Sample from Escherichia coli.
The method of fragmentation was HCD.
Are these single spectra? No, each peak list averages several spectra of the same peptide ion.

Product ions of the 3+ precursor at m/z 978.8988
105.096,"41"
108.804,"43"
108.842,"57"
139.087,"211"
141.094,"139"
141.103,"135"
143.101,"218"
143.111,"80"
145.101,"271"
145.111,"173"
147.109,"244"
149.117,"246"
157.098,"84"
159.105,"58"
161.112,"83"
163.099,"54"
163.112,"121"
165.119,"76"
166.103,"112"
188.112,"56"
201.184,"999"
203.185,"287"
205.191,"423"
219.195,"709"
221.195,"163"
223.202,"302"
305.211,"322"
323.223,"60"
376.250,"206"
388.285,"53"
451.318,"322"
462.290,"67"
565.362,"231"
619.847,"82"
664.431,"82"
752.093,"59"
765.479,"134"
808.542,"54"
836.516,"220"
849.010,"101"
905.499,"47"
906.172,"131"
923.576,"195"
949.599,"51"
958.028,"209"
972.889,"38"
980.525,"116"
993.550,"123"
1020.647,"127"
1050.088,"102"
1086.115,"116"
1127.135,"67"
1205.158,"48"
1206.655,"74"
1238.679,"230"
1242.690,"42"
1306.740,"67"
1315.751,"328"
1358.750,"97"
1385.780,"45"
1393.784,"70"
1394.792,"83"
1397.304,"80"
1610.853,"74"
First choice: (itraq8)-AK(itraq8)DEADEK(itraq8)DAIATVNK(itraq8) - 99%
Molecular formula: C99[13C]28H216N32[15N]4O41 | Order taken from the database: E4-D6, E7-D9
Interpreted peaks: 305.211 -> tag ion | 376.250 -> b1 | 451.318 -> y1 | 462.290 -> b3^2 | 565.362 -> y2 | 619.847 -> b6^2 | 664.431 -> y3 | 765.479 -> y4 | 808.542 -> b2 | 836.516 -> y5 | 849.010 -> y10^2 | 923.576 -> b3 | 949.599 -> y6 | 958.028 -> b9^2 | 972.889 -> precursor-H2O^3 | 993.550 -> b10^2 | 1020.647 -> y7 | 1050.088 -> b11^2 | 1127.135 -> b13-H2O^2 | 1238.679 -> b6 | 1242.690 -> b15^2